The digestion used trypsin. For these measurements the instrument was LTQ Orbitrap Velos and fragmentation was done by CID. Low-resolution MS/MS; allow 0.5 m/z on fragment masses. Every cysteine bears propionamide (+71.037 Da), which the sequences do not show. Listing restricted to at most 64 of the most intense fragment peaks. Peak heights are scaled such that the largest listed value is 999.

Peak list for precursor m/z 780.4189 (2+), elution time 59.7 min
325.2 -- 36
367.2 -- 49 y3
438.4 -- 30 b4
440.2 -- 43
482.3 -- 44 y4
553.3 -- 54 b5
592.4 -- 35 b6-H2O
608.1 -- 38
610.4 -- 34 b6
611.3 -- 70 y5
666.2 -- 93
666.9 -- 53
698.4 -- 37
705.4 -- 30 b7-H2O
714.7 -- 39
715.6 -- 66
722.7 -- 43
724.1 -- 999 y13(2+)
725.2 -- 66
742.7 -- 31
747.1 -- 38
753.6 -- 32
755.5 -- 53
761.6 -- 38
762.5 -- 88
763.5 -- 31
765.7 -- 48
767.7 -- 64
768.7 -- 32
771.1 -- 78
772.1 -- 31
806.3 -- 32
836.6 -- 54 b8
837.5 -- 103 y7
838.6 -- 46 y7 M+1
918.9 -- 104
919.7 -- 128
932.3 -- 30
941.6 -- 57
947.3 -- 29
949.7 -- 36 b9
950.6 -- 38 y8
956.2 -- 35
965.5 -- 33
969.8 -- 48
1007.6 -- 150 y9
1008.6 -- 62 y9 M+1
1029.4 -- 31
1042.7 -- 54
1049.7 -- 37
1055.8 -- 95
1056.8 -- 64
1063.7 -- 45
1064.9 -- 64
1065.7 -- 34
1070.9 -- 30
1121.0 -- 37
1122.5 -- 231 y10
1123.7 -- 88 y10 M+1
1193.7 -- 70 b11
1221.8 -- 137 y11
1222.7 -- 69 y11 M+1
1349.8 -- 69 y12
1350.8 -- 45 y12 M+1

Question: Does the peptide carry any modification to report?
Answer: None.

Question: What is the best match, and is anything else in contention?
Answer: IPQVDGLIIEDYGK, 99%

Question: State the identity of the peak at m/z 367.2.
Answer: The ion at m/z 367.2 is y3, corresponding to the last 3 residues (YGK), charge 1+.

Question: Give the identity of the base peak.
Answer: The annotation at m/z 724.1 is y13(2+), which stands for the last 13 residues (PQVDGLIIEDYGK), charge 2+.

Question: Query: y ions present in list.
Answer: y3, y4, y5, y7, y8, y9, y10, y11, y12 and y13.